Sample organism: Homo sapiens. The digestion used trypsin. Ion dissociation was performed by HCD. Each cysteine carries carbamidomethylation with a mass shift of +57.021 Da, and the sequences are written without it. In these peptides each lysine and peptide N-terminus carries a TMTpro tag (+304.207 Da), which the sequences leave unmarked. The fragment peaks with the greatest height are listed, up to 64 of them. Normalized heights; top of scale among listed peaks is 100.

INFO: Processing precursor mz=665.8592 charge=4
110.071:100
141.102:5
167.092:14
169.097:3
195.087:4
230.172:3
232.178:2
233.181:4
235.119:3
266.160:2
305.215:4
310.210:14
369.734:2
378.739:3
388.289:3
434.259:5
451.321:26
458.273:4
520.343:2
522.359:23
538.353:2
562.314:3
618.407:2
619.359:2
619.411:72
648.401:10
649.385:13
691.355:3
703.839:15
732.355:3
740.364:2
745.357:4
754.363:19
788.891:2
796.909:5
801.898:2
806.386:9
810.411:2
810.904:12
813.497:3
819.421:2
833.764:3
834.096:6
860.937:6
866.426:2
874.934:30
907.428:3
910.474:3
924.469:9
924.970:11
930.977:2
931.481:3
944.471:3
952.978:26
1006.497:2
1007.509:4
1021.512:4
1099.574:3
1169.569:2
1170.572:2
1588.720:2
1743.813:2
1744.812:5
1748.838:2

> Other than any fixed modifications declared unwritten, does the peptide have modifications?
Modifications to report: none.

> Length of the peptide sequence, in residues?
Its length is 18 residues.

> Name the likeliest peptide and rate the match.
1. EQEDTVREDTIQVGHPAK [0.99]

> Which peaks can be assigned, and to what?
imm(H) 110.071 | int PA-CO 141.102 | int GH-CO 167.092 | int PA 169.097 | int GH 195.087 | int HP 235.119 | tag ion 305.215 | y3(2+) 310.210 | y4(2+) 378.739 | b1 434.259 | y1 451.321 | y2 522.359 | b2 562.314 | y9-NH3(2+) 619.359 | y3 619.411 | b3 691.355 | b9(2+) 703.839 | b10-H2O(2+) 745.357 | b10(2+) 754.363 | b11-H2O(2+) 801.898 | b4 806.386 | b11(2+) 810.904 | y5 813.497 | b12-NH3(2+) 866.426 | b12(2+) 874.934 | b5 907.428 | b13(2+) 924.469 | b13(2+) isotope 924.970 | b14-NH3(2+) 944.471 | b14(2+) 952.978 | b6 1006.497 | b15(2+) 1021.512 | b12 1748.838